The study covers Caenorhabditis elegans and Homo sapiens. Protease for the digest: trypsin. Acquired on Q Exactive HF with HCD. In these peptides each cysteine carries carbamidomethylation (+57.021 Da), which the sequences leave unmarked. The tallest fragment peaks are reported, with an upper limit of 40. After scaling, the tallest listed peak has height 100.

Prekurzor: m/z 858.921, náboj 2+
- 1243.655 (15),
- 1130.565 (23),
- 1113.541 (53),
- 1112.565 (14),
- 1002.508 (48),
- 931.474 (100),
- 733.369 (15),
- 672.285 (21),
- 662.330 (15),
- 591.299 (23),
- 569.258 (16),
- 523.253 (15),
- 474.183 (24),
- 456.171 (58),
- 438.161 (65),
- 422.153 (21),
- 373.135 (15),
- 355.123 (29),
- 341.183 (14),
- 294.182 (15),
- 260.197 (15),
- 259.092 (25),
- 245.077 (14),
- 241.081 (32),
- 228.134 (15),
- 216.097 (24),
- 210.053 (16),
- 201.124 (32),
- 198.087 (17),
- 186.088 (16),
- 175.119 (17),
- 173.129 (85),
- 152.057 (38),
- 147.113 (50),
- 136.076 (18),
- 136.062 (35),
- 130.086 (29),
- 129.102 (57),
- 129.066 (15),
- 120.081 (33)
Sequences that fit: {"EENTIQAPTAASEDLK": 0.99}
Mods: none
Formula: C71H117N19O30
Calculated monoisotopic mass: 1715.8214 Da
Matched intensity: 61%
Cleavages seen: 11 of 15
Protein: Fanconi anemia group I protein (CELE_D2030.3, P90790)
Protein's organism: Caenorhabditis elegans
Peak identities:
129.102,y1-H2O
130.086,y1-NH3
147.113,y1
198.087,internal-NT-H2O
216.097,internal-NT
241.081,b2-H2O
245.077,internal-ED
259.092,b2
260.197,y2
341.183,internal-APTA
355.123,b3-H2O
373.135,b3
456.171,b4-H2O
474.183,b4
569.258,b5-H2O
591.299,y5
662.330,y6
733.369,y7
931.474,y9
1002.508,y10
1112.565,y11-H2O
1113.541,y11-NH3
1130.565,y11
1243.655,y12